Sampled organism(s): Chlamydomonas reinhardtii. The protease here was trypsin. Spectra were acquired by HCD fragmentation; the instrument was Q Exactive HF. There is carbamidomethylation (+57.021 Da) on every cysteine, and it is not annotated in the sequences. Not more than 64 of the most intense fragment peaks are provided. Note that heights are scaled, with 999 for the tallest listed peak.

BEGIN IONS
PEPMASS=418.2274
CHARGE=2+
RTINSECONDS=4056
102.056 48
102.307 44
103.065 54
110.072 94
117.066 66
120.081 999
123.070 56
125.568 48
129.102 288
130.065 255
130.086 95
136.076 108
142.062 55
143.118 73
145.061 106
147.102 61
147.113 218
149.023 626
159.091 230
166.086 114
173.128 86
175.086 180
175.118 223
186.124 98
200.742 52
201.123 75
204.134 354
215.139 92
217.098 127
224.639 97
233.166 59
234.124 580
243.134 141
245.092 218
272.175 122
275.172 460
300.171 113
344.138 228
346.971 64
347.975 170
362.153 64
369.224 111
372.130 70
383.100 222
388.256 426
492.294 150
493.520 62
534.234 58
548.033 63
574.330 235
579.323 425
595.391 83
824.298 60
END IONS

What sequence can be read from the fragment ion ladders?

A neutral mass of 834.440 Da follows from the precursor at m/z 418.2274 with charge 2+.

With water plus a proton (19.018) as the starting point, the y ladder from the C-terminus reads:
y1 147.113: +128.095 = K
y2 204.134: +57.021 = G
y3 275.172: +71.038 = A
y4 388.256: +113.084 = L/I
y5 574.330: +186.074 = W
Delta mass, final y ion to intact peptide (MH+): 261.12 = maybe F + N; order not shown

Reading, N- to C-terminus: [261.12 Da]WLAGK (unresolved stretches are given as masses). Read L as L or I.

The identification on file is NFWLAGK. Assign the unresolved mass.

261.12 = NF (calculated 261.111)
The peptide's calculated mass is 834.439 Da.

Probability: 98%
Ion assignments:
147.113: y1
204.134: y2
275.172: y3
388.256: y4
574.330: y5
129.102: y1-18
130.086: y1-17
186.124: y2-18
245.092: b2-17
234.124: a2
272.175: int. WL-28
300.171: int. WL
120.081: immonium F
159.091: immonium W